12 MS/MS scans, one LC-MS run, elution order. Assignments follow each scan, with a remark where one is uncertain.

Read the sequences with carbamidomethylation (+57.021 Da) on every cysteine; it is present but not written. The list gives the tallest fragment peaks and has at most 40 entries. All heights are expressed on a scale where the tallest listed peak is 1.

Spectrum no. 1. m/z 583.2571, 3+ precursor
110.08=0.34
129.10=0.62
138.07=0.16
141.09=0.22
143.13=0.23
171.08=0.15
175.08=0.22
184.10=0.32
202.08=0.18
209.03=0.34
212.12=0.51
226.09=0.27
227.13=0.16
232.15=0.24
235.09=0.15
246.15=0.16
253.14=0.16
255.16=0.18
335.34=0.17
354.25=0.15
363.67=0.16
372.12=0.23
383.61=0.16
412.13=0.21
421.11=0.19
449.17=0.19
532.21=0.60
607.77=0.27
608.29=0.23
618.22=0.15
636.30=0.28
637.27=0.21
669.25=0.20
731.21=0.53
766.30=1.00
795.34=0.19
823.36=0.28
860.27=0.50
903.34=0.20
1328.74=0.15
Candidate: (+43.01)-GTAM(+15.99)NPVDHPHGGGEGR [very likely, 85%]
Mods: carbamylation on the N-terminus and oxidation on M4; Molecular formula: C69H106N26O26S; Theoretical neutral mass: 1746.7492 Da; Mass error: +0.1 ppm; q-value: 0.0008; Measured neutral mass: 1746.749 Da
Interpreted peaks:
ion	m/z
H immonium	110.08
y1	175.08
b2-18	184.10
b2	202.08
y2	232.15
b3-18	255.16
y7^2	335.34
y8^2	383.61
y6	532.21
y12^2	607.77
y7	669.25
y8	766.30
y9	903.34

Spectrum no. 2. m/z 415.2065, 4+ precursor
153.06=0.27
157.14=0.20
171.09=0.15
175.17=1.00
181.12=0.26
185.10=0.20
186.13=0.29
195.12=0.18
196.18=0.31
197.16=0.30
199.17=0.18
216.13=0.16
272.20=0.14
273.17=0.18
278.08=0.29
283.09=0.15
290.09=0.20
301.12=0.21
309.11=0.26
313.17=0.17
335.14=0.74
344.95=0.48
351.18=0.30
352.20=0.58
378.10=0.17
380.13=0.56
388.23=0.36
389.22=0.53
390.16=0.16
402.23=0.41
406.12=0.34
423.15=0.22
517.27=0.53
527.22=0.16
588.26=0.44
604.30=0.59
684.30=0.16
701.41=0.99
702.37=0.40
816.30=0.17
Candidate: unknown
Measured neutral mass: 1656.797 Da

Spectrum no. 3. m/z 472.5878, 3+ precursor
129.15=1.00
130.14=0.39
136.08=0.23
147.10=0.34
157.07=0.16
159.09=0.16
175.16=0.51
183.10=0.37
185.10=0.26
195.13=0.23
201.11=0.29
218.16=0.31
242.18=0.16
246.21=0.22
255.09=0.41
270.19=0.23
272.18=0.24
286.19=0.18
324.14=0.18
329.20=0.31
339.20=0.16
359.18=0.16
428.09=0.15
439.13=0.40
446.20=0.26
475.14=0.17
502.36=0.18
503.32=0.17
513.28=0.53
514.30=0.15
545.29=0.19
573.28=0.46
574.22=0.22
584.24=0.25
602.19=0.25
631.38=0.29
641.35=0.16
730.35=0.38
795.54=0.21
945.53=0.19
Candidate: RIQN(+0.98)AGTEVVEAK [likely, 80%]; else RIQ(+0.98)NAGTEVVEAK [long shot, 15%]
The site of the modification is ambiguous.
Measured neutral mass: 1414.742 Da
Interpreted peaks under the best match:
ion	m/z
a1	129.15
b2^2	136.08
y1	147.10
y2-17	201.11
y2	218.16
a2	242.18
b2	270.19
y4	446.20
b4	513.28
b4 M+1	514.30
y5	545.29
b5	584.24
b6	641.35

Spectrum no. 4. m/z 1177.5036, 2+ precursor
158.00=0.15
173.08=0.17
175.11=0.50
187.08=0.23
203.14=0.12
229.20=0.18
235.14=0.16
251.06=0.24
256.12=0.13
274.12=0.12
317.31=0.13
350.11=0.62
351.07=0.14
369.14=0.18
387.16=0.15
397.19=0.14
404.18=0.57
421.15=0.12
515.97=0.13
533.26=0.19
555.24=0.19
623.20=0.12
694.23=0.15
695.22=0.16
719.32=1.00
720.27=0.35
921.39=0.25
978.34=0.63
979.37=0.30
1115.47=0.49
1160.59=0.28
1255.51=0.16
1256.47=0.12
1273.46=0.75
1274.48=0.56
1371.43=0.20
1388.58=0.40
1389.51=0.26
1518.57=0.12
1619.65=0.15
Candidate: ADYADSLTEN(+0.98)GTHGSDSVESAAR [toss-up, 40%]
Measured neutral mass: 2352.993 Da
Interpreted peaks:
ion	m/z
y1-17	158.00
y1	175.11
b2	187.08
y2-17	229.20
y3	317.31
b3	350.11
b3 M+1	351.07
y4-17	387.16
y4	404.18
b4	421.15
y5	533.26
b6	623.20
y7	719.32
y7 M+1	720.27
y9	921.39
y10	978.34
y10 M+1	979.37
y11	1115.47
y13-18	1255.51
y13	1273.46
y13 M+1	1274.48
y14	1388.58
y14 M+1	1389.51

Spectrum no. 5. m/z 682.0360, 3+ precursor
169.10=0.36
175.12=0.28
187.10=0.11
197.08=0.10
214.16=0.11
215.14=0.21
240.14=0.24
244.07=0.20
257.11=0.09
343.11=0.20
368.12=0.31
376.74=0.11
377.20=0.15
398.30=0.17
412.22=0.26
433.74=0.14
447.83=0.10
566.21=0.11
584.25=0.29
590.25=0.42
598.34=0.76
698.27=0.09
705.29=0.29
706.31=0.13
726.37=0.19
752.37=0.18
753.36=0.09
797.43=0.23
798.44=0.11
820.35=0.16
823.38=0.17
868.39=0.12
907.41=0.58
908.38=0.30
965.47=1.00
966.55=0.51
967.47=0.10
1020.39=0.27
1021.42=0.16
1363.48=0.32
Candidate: no reliable match
Measured neutral mass: 2043.086 Da

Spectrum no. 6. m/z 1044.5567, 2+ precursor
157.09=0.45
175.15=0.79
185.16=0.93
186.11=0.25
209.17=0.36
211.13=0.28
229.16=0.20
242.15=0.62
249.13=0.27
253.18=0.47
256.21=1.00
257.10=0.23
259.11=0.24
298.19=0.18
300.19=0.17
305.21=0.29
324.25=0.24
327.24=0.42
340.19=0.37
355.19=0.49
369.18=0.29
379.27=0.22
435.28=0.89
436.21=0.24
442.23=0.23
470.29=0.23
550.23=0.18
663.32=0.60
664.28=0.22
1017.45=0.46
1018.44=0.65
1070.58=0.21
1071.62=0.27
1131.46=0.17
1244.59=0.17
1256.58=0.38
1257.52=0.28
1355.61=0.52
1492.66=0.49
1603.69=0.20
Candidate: IAAVLQHVNSNYDIDLFR [very likely, 90%]
Mods: none; Molecular formula: C94H146N26O28; Theoretical neutral mass: 2087.0800 Da; Mass error: +9.0 ppm; Measured neutral mass: 2087.099 Da
Interpreted peaks:
ion	m/z
a2	157.09
y1	175.15
b2	185.16
b3	256.21
y2-17	305.21
a4	327.24
b4	355.19
y3	435.28
y3 M+1	436.21
y4	550.23
y5	663.32
y5 M+1	664.28
y10	1256.58
y10 M+1	1257.52
y11	1355.61
y12	1492.66
y13-17	1603.69

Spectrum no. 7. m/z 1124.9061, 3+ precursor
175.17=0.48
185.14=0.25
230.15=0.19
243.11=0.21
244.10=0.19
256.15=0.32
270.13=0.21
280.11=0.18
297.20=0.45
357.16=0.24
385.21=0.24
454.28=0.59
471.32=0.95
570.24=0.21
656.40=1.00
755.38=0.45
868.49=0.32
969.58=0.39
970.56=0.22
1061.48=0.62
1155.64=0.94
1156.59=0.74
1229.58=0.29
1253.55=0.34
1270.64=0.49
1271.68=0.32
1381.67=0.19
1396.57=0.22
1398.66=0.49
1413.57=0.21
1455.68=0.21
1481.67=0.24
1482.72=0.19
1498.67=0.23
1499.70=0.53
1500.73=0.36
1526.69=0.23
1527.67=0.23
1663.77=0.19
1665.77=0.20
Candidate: (+43.01)-VLENAEGDRTTPSIIAYTQDGETLVGQPAKR [toss-up, 60%]
Measured neutral mass: 3371.696 Da
Interpreted peaks:
ion	m/z
y1	175.17
b2	256.15
a3	357.16
b3	385.21
y4-17	454.28
y4	471.32
b5	570.24
y6	656.40
y7	755.38
y8	868.49
y9	969.58
y9 M+1	970.56
y11	1155.64
y11 M+1	1156.59
b11	1229.58
b23^2	1253.55
y12	1270.64
y12 M+1	1271.68
y13-17	1381.67
b13-17	1396.57
y13	1398.66
b13	1413.57
y14-18	1481.67
a14	1498.67
y14	1499.70
y14 M+1	1500.73
b14	1526.69
b14 M+1	1527.67

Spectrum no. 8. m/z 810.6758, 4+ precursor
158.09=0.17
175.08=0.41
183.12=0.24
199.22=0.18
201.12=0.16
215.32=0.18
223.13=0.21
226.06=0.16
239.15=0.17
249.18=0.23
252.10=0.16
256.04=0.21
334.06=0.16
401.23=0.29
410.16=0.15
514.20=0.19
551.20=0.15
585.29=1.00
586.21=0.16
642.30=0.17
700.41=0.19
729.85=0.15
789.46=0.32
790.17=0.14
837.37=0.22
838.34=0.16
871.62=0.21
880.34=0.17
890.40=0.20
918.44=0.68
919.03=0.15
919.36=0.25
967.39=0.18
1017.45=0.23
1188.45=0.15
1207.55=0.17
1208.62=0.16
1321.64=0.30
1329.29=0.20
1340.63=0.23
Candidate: VRLTN(+0.98)GFEVTSYIGGEGHNLQEHSVILIR [very likely, 95%]
Mods: deamidation on N5; Molecular formula: C143H227N41O45; Theoretical neutral mass: 3238.6735 Da; Mass error: +0.2 ppm; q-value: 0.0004; Measured neutral mass: 3238.674 Da
Interpreted peaks:
ion	m/z
y1-17	158.09
y1	175.08
y3^2	201.12
b2-17	239.15
b2	256.04
y3	401.23
y4	514.20
b5	585.29
b5 M+1	586.21
b6	642.30
y6	700.41
y12^2	729.85
b7	789.46
y7	837.37
a8	890.40
b8	918.44
b9	1017.45
b11-17	1188.45
y10	1207.55
y10 M+1	1208.62
y11	1321.64
a12	1340.63

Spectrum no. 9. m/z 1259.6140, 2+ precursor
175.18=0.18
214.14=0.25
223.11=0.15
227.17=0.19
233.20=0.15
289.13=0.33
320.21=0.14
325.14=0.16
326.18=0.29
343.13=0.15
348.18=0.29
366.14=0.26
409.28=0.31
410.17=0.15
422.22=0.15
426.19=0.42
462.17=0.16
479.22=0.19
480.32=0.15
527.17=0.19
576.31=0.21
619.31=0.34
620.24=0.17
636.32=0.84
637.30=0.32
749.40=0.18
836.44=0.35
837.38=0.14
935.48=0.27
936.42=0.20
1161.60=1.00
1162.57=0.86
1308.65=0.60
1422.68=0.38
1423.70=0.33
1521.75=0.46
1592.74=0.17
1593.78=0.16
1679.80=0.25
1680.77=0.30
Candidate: YSDN(+0.98)GSTLSAVNFPEVSLPLHGGR [long shot, 25%]; else YSDNGSTLSAVN(+0.98)FPEVSLPLHGGR [long shot, 15%]
The site of the modification is ambiguous.
Measured neutral mass: 2517.213 Da
Interpreted peaks under the best match:
ion	m/z
y1	175.18
y2-18	214.14
a2	223.11
b2-18	233.20
y3	289.13
b3-18	348.18
b3	366.14
y4	426.19
y6-17	619.31
y6-17 M+1	620.24
y6	636.32
y6 M+1	637.30
y7	749.40
y8	836.44
y8 M+1	837.38
y9	935.48
y9 M+1	936.42
y11	1161.60
y11 M+1	1162.57
y12	1308.65
y13	1422.68
y13 M+1	1423.70
y14	1521.75
y15	1592.74
y15 M+1	1593.78
y16	1679.80
y16 M+1	1680.77

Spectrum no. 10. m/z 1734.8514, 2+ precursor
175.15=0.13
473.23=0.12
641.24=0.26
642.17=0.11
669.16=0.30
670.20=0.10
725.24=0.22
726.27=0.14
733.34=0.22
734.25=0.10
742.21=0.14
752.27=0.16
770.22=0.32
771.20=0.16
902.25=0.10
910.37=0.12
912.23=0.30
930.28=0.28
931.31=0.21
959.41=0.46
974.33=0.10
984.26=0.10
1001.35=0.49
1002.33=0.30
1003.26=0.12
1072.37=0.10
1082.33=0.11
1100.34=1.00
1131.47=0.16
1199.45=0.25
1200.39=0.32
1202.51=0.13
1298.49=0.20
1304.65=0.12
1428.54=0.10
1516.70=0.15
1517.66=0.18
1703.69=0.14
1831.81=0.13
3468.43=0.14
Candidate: AVMDDHTCAVVVEPIQGEGGVTAATPEFLQGLR with an M+1 precursor [very likely, 90%]
Mods: only the fixed ones; Molecular formula: C149H239N41O50S2; Theoretical neutral mass: 3466.6861 Da; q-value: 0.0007; Measured neutral mass: 3467.688 Da (M+1 peak)
Interpreted peaks:
ion	m/z
y1	175.15
y4	473.23
a6	641.24
b6	669.16
b6 M+1	670.20
y6	733.34
y6 M+1	734.25
a7	742.21
b7-18	752.27
b7	770.22
b7 M+1	771.20
a8	902.25
b8-18	912.23
b8	930.28
b8 M+1	931.31
y8	959.41
b9-17	984.26
b9	1001.35
b9 M+1	1002.33
a10	1072.37
b10-18	1082.33
b10	1100.34
y10	1131.47
b11	1199.45
y11	1202.51
b12	1298.49
y15	1516.70
y29-18^2 or y29-17^2	1517.66

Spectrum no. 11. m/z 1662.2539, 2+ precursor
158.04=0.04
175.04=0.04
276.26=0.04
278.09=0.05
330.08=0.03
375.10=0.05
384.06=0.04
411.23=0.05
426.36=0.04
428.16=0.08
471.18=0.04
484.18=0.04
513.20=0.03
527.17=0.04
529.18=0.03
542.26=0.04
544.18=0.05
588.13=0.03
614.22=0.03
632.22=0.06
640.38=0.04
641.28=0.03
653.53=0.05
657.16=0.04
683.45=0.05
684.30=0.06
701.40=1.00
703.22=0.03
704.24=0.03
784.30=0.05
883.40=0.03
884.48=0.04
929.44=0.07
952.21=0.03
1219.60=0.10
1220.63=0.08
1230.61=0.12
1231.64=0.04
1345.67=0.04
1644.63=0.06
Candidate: GGDGNYGYNAATEEYGNMIDMGILDPTKVTR with an M+1 precursor [very likely, 90%]
Mods: none; Molecular formula: C141H216N38O51S2; Theoretical neutral mass: 3321.4918 Da; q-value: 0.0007; Measured neutral mass: 3322.493 Da (M+1 peak)
Interpreted peaks:
ion	m/z
y1-17	158.04
y1	175.04
y2	276.26
y3	375.10
b5-17	384.06
y6-18	683.45
y6-17	684.30
y6	701.40
b8	784.30
y8	929.44
b10-17	952.21
y11	1230.61
y11 M+1	1231.64
y12	1345.67

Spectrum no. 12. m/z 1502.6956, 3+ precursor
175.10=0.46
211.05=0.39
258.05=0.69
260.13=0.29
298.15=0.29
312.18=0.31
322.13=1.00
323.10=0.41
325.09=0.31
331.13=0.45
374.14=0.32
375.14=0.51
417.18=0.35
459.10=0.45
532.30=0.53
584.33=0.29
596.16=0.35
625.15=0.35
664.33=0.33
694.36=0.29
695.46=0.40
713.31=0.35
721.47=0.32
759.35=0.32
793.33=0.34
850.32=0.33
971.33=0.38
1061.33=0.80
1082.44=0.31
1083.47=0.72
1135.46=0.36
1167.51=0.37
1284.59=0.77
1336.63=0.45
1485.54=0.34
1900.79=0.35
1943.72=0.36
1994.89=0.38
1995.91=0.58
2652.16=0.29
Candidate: AMQEVLQQFAHVKDFVWCQEEPLNQGAWYCSQHHFR with an M+2 precursor [toss-up, 55%]
Measured neutral mass: 4505.065 Da (M+2 peak)
Interpreted peaks:
ion	m/z
y1	175.10
y2	322.13
b3	331.13
y3	459.10
y4	596.16
y7	971.33
y15	1900.79

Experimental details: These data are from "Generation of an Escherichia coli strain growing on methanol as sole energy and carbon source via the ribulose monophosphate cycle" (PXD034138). Species: Escherichia coli. The study compares the proteome of an ancestral methanol-dependent Escherichia coli strain (BW25113 ΔfrmA ΔtpiA expressing mdh, hps and phi) grown on methanol plus pyruvate with that of an evolved synthetic methylotroph grown on methanol alone. Five biological replicate cultures per strain were harvested at mid-exponential phase and analysed by label-free proteomics. Conditions of this sample: material: cells. Digest: trypsin. Mass spectrometer used: Orbitrap Fusion Lumos. Fragment masses are of low resolution, good to about 0.5 m/z.